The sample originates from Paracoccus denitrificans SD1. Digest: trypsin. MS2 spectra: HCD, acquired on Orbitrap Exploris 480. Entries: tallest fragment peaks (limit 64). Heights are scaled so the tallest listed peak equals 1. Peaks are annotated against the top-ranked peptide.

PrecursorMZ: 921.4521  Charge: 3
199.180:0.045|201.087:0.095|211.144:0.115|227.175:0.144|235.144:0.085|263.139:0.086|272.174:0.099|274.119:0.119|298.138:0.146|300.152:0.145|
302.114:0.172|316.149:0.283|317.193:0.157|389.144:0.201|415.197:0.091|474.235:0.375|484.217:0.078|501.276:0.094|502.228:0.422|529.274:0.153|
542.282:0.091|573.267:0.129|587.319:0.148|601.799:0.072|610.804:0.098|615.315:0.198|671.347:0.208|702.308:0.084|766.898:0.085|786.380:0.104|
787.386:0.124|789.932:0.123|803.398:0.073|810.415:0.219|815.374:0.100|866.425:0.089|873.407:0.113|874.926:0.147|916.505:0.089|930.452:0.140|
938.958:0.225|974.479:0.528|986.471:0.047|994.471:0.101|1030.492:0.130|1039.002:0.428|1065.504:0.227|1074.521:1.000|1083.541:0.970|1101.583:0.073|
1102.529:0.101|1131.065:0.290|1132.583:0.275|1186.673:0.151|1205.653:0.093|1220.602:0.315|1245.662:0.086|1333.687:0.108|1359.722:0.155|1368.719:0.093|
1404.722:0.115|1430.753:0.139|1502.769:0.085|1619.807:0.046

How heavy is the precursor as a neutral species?
2761.334 Da, i.e. (m/z − 1.00728) × 3.

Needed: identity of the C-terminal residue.
The residue is arginine (R).

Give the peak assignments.
1074.521 (y_22²⁺), 1083.541 (y_11), 974.479 (y_20²⁺), 1039.002 (y_21²⁺), 502.228 (b_4), 474.235 (a_4), 1220.602 (y_12), 1131.065 (y_23²⁺), 316.149 (b_3), 1065.504 (y_22-H2O²⁺), 938.958 (y_19²⁺), 810.415 (y_17²⁺), 671.347 (y_7), 389.144 (SDW internal), 615.315 (b_5), 302.114 (DW internal), 317.193 (y_3), 529.274 (y_5), 587.319 (a_5), 874.926 (y_18²⁺), 298.138 (b_3-H2O), 930.452 (y_19-NH3²⁺), 1030.492 (y_21-NH3²⁺), 274.119 (DW-CO internal), 1404.722 (y_14), 211.144 (PL internal), 873.407 (y_9), 1333.687 (y_13), 786.380 (y_8), 610.804 (y_12²⁺), 201.087 (AE internal), 542.282 (y_11²⁺), 415.197 (y_4-NH3), 866.425 (y_18-NH3²⁺), 766.898 (y_16²⁺), 484.217 (b_4-H2O), 601.799 (y_12-H2O²⁺), 1619.807 (y_17)

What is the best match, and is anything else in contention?
LSDWIAEAQESGAALHPLSDAAPDAAR, 0.99

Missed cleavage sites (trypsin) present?
The peptide contains none.

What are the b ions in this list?
b3, b4 and b5.

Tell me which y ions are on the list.
y3, y5, y7, y8, y9, y11, y12, y13, y14, y16, y17, y18, y19, y20, y21, y22 and y23.

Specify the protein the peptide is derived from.
Aldehyde dehydrogenase (Pden_1991, A1B3I9), residues 291 to 317.